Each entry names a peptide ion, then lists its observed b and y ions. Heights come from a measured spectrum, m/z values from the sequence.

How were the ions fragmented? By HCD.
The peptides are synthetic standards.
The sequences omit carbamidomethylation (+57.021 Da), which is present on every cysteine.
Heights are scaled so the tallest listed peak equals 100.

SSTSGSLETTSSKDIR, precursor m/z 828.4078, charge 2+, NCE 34
175.071: I = 6 <b_2>
175.119: I = 11 <y_1>
288.203: I = 100 <y_2>
403.230: I = 6 <y_3>
454.246: I = 4 <y_8^2>
507.205: I = 3 <b_6>
618.357: I = 7 <y_5>
618.825: I = 3 <y_11^2>
647.336: I = 4 <y_12^2>
690.852: I = 6 <y_13^2>
705.389: I = 17 <y_6>
741.376: I = 7 <y_14^2>
806.437: I = 25 <y_7>
907.484: I = 51 <y_8>
1036.527: I = 53 <y_9>
1149.611: I = 41 <y_10>
1236.643: I = 13 <y_11>
1293.664: I = 23 <y_12>
1368.613: I = 8 <b_14>
1380.697: I = 15 <y_13>
1481.744: I = 4 <y_14>

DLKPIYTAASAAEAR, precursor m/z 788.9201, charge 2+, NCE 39
175.119: I = 29 <y_1>
246.156: I = 41 <y_2>
375.199: I = 3 <y_3>
446.236: I = 5 <y_4>
454.266: I = 6 <b_4>
517.273: I = 7 <y_5>
567.350: I = 1 <b_5>
604.305: I = 11 <y_6>
675.342: I = 15 <y_7>
746.379: I = 25 <y_8>
847.427: I = 34 <y_9>
1010.490: I = 48 <y_10>
1123.574: I = 16 <y_11>
1220.627: I = 100 <y_12>
1348.722: I = 1 <y_13>

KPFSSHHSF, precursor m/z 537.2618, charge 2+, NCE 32
166.086: I = 19 <y_1>
253.118: I = 34 <y_2>
411.206: I = 36 <b_7^2>
454.722: I = 33 <b_8^2>
473.214: I = 43 <y_8^2>
684.346: I = 57 <b_6>
701.300: I = 32 <y_6>
848.369: I = 40 <y_7>
945.421: I = 100 <y_8>

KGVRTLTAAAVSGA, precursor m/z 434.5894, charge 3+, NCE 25
147.076: I = 32 <y_2>
186.124: I = 1 <b_2>
234.108: I = 15 <y_3>
285.192: I = 1 <b_3>
378.740: I = 1 <b_7^2>
414.259: I = 3 <b_8^2>
449.777: I = 24 <b_9^2>
485.296: I = 100 <b_10^2>
534.830: I = 30 <b_11^2>
578.346: I = 16 <b_12^2>
606.857: I = 6 <b_13^2>
655.425: I = 1 <b_6>
827.510: I = 1 <b_8>
898.547: I = 3 <b_9>
969.584: I = 14 <b_10>

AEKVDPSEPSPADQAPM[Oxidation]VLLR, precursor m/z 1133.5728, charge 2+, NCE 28
175.119: I = 9 <y_1>
201.087: I = 2 <b_2>
288.203: I = 4 <y_2>
329.182: I = 8 <b_3>
401.287: I = 6 <y_3>
428.250: I = 29 <b_4>
500.355: I = 2 <y_4>
543.277: I = 100 <b_5>
613.832: I = 1 <y_11^2>
640.330: I = 4 <b_6>
705.874: I = 6 <y_13^2>
727.362: I = 5 <b_7>
744.444: I = 15 <y_6>
770.395: I = 1 <y_14^2>
815.481: I = 5 <y_7>
856.405: I = 45 <b_8>
862.438: I = 24 <y_16^2>
919.951: I = 3 <y_17^2>
943.539: I = 21 <y_8>
953.457: I = 1 <b_9>
969.485: I = 1 <y_18^2>
1033.533: I = 8 <y_19^2>
1040.490: I = 6 <b_10>
1058.566: I = 3 <y_9>
1098.054: I = 1 <y_20^2>
1208.579: I = 1 <b_12>
1226.656: I = 11 <y_11>
1313.688: I = 2 <y_12>
1323.606: I = 16 <b_13>
1410.741: I = 41 <y_13>
1451.665: I = 2 <b_14>
1522.702: I = 5 <b_15>
1539.784: I = 3 <y_14>
1626.816: I = 2 <y_15>
1723.868: I = 27 <y_16>
1838.895: I = 5 <y_17>

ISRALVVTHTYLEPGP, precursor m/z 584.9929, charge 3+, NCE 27
116.071: I = 28 <y_1>
173.092: I = 14 <y_2>
201.123: I = 1 <b_2>
270.145: I = 52 <y_3>
489.298: I = 3 <b_9^2>
539.822: I = 13 <b_10^2>
621.354: I = 20 <b_11^2>
640.414: I = 2 <b_6>
677.896: I = 27 <b_12^2>
739.482: I = 3 <b_7>
742.417: I = 100 <b_13^2>
776.383: I = 2 <y_7>
790.943: I = 4 <b_14^2>
819.454: I = 24 <b_15^2>
820.444: I = 5 <y_15^2>
840.530: I = 2 <b_8>
977.589: I = 2 <b_9>

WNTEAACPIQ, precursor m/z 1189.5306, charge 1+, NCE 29
147.076: I = 17 <y_1>
260.160: I = 13 <y_2>
301.130: I = 13 <b_2>
357.213: I = 100 <y_3>
402.177: I = 9 <b_3>
517.244: I = 91 <y_4>
531.220: I = 9 <b_4>
588.281: I = 5 <y_5>
602.257: I = 11 <b_5>
659.318: I = 5 <y_6>
673.294: I = 22 <b_6>
833.325: I = 16 <b_7>
889.408: I = 2 <y_8>
930.377: I = 2 <b_8>
1043.462: I = 5 <b_9>

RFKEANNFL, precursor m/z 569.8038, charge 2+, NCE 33
132.102: I = 12 <y_1>
279.170: I = 55 <y_2>
304.177: I = 46 <b_2>
316.679: I = 7 <b_5^2>
373.701: I = 62 <b_6^2>
430.722: I = 52 <b_7^2>
432.272: I = 24 <b_3>
504.257: I = 38 <b_8^2>
632.352: I = 32 <b_5>
746.394: I = 75 <b_6>
860.437: I = 100 <b_7>
1007.506: I = 10 <b_8>

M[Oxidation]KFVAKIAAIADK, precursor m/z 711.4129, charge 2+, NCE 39
147.113: I = 100 <y_1>
262.140: I = 82 <y_2>
276.138: I = 86 <b_2>
333.177: I = 79 <y_3>
423.206: I = 64 <b_3>
446.261: I = 39 <y_4>
453.267: I = 4 <b_8^2>
517.298: I = 33 <y_5>
522.274: I = 18 <b_4>
573.848: I = 5 <y_11^2>
588.335: I = 46 <y_6>
593.312: I = 10 <b_5>
637.895: I = 6 <y_12^2>
701.419: I = 43 <y_7>
721.407: I = 6 <b_6>
829.514: I = 28 <y_8>
834.491: I = 7 <b_7>
900.551: I = 43 <y_9>
905.528: I = 4 <b_8>
976.565: I = 5 <b_9>
999.620: I = 22 <y_10>
1146.688: I = 22 <y_11>

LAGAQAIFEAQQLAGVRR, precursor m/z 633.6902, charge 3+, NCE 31
175.119: I = 6 <y_1>
185.128: I = 22 <b_2>
242.150: I = 20 <b_3>
279.677: I = 1 <y_5^2>
313.187: I = 7 <b_4>
331.220: I = 1 <y_2>
336.219: I = 1 <y_6^2>
400.248: I = 1 <y_7^2>
441.246: I = 4 <b_5>
464.278: I = 1 <y_8^2>
487.310: I = 1 <y_4>
499.796: I = 11 <y_9^2>
512.283: I = 3 <b_6>
558.347: I = 1 <y_5>
564.318: I = 7 <y_10^2>
625.367: I = 1 <b_7>
637.852: I = 40 <y_11^2>
671.431: I = 1 <y_6>
694.394: I = 40 <y_12^2>
729.912: I = 64 <y_13^2>
793.942: I = 43 <y_14^2>
799.490: I = 1 <y_7>
829.460: I = 12 <y_15^2>
857.971: I = 100 <y_16^2>
893.490: I = 43 <y_17^2>
901.478: I = 1 <b_9>
927.548: I = 1 <y_8>
998.585: I = 1 <y_9>
1100.573: I = 1 <b_11>
1127.628: I = 1 <y_10>
1274.696: I = 1 <y_11>

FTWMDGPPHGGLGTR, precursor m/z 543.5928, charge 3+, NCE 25
175.119: I = 1 <y_1>
249.123: I = 18 <b_2>
333.188: I = 1 <y_3>
349.191: I = 1 <y_7^2>
397.717: I = 1 <y_8^2>
435.203: I = 4 <b_3>
446.243: I = 15 <y_9^2>
446.272: I = 1 <y_4>
474.754: I = 37 <y_10^2>
503.294: I = 1 <y_5>
532.268: I = 40 <y_11^2>
560.315: I = 7 <y_6>
566.243: I = 1 <b_4>
597.788: I = 56 <y_12^2>
681.270: I = 1 <b_5>
690.828: I = 100 <y_13^2>
697.374: I = 2 <y_7>
738.292: I = 1 <b_6>
741.351: I = 23 <y_14^2>
794.427: I = 5 <y_8>
891.480: I = 2 <y_9>
948.501: I = 3 <y_10>
1063.528: I = 4 <y_11>
1194.568: I = 1 <y_12>